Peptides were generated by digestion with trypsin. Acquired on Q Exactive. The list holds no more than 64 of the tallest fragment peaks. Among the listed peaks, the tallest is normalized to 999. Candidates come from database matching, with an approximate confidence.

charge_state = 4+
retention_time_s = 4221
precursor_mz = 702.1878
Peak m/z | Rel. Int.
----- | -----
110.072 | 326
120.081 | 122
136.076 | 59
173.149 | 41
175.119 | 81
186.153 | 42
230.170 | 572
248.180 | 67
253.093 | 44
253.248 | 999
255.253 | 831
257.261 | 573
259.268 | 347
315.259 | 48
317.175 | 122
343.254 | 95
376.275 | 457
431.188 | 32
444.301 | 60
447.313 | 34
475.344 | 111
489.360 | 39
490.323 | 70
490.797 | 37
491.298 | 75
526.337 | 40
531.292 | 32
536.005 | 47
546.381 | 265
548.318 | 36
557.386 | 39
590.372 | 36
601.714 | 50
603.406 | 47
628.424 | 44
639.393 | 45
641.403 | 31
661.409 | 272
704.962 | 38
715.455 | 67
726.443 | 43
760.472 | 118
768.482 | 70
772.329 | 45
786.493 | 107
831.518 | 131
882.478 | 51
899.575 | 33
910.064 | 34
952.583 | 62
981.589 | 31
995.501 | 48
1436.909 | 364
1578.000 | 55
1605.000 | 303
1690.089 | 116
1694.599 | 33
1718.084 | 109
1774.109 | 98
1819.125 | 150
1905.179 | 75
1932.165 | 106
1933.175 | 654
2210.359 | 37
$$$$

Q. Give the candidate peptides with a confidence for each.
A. (tmt)-K(tmt)YTEVK(tmt)PALTNLVDAVK(tmt)
Probability: 99%

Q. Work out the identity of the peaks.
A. 136.076 is imm. Y; 230.170 is whole tag; 376.275 is y1+; 475.344 is y2+; 490.797 is b4++; 546.381 is y3+; 661.409 is y4+; 760.472 is y5+; 910.064 is b10++; 1436.909 is b6+; 1605.000 is b8+; 1690.089 is a9+; 1718.084 is b9+; 1819.125 is b10+; 1905.179 is a11+; 1933.175 is b11+

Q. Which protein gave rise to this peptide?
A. 5-methyltetrahydropteroyltriglutamate--homocysteine S-methyltransferase (KIW84_053235, A0A9D4WS68, Pisum sativum), residues 785 to 801.

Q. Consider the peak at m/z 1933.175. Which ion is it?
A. It is b11+ at m/z 1933.175: the first 11 residues (KYTEVKPALTN), charge 1+.

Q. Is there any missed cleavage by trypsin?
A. Yes, 1: after K1.

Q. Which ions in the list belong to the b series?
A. b4, b6, b8, b9, b10 and b11.